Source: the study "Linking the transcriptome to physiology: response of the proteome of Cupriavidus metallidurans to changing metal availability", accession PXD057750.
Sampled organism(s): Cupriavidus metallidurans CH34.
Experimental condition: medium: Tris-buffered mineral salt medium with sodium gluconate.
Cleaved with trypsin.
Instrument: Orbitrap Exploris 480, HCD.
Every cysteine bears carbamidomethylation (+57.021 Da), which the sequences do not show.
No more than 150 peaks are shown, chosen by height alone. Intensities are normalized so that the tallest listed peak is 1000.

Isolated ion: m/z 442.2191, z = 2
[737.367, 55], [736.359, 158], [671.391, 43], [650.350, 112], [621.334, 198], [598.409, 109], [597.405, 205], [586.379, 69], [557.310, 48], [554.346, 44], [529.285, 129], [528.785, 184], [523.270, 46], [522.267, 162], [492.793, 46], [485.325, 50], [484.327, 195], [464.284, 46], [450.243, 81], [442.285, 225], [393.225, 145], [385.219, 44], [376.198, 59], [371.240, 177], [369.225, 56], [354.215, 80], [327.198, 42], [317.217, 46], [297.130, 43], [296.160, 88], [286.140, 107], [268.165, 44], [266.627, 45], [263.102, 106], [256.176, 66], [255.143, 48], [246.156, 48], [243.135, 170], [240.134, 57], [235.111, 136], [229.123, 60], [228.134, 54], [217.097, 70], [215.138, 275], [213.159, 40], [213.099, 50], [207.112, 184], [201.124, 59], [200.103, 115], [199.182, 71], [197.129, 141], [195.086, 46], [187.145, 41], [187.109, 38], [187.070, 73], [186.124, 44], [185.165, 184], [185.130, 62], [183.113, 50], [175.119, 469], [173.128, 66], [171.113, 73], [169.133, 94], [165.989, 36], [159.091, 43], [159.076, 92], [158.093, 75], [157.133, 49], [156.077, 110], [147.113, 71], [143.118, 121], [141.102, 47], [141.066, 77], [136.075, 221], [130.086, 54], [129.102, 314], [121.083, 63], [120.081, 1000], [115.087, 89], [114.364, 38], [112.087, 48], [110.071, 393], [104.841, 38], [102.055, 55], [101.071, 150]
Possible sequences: {"FDVEFAR": 0.99}
Theoretical neutral mass: 882.4236 Da | Share of listed intensity explained: 29% | Protein's organism: Cupriavidus metallidurans | Observed mass: 882.424 Da | Cleavage: one end was not made by the enzyme
What each peak is: 120.081 immonium F, 175.119 y1, 621.334 y5, 522.267 y4, 736.359 y6, 393.225 y3, 263.102 b2, 158.093 y1-NH3, 121.083 immonium F 13C, 376.198 y3-NH3, 737.367 y6 13C, 102.055 immonium E, 246.156 y2, 112.087 immonium R-NH3, 523.270 y4 13C